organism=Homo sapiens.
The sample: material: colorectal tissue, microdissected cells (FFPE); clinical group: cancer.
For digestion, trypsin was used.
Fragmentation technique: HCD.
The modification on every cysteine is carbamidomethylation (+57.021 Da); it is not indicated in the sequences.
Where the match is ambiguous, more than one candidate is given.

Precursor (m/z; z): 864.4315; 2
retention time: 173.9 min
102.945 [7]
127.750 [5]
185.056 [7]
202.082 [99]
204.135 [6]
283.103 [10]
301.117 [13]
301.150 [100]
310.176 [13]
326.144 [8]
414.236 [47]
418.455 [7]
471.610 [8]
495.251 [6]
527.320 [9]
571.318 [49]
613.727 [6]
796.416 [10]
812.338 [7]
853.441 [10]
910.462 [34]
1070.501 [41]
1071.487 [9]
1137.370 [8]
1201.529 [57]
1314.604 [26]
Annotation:
301.150,b3
202.082,b2
1201.529,y10
414.236,b4
1070.501,y9
910.462,y8
1314.604,y11
310.176,y2
853.441,y7
796.416,y6
527.320,b5
185.056,b2-NH3
Sequences that fit:
1. SNVIIMCGGPEFLYK [0.99]
Modified residues: only the fixed ones; Chemical formula: C78H122N18O22S2; Theoretical neutral mass: 1726.8422 Da; Precursor error: +3.6 ppm; Protein: Guanylyl cyclase C (GUCY2C, P25092); Order not shown by the fragments: S1-N2, P10-L13, Y14-K15